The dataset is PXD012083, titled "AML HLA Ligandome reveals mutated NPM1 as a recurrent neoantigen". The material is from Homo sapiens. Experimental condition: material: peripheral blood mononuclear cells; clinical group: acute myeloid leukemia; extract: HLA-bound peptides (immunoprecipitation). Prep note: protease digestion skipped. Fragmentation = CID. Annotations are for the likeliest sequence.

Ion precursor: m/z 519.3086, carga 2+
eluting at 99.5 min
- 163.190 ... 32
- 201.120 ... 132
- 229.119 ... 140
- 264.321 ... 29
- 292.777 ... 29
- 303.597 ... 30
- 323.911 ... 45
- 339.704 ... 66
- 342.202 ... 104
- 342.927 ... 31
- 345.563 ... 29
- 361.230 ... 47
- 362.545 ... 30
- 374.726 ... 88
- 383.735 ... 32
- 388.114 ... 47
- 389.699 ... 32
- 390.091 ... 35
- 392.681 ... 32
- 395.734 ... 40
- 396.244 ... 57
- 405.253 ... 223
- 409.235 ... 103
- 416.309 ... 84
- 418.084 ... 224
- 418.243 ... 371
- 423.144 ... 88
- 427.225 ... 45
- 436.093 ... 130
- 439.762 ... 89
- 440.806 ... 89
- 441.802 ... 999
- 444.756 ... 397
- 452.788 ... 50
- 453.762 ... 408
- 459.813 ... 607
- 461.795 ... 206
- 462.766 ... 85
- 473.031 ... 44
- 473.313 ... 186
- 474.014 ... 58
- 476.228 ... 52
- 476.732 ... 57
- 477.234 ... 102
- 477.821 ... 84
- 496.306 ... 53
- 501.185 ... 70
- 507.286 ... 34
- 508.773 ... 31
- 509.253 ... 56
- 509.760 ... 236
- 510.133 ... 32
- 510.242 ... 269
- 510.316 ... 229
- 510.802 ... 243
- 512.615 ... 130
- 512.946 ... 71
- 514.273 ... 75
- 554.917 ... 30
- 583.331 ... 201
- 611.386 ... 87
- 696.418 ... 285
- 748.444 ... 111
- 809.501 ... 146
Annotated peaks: 427.225 (y4); 583.331 (y5 +R); 696.418 (y6 +L); 809.501 (y7 +L); 405.253 (y7++); 461.795 (y8++ +L); 229.119 (b2 +DL); 342.202 (b3 +L); 611.386 (b5 +LR); 748.444 (b6 +H); 374.726 (b6++); 418.243 (b7++ +S); 453.762 (b8++ +A); 339.704 (y6-H2O++); 396.244 (y7-H2O++); 452.788 (y8-H2O++); 409.235 (b7-H2O++); 444.756 (b8-H2O++); 201.120 (a2); 510.802 (parent-NH3++)
Candidate sequences:
1) DLLLRHSAL 99%
Modifications: none
Formula: C46H80N14O13
Mass error: -0.3 ppm
Share of listed intensity explained: 42%
Cleavages seen: 8 of 8
Taxon: Homo sapiens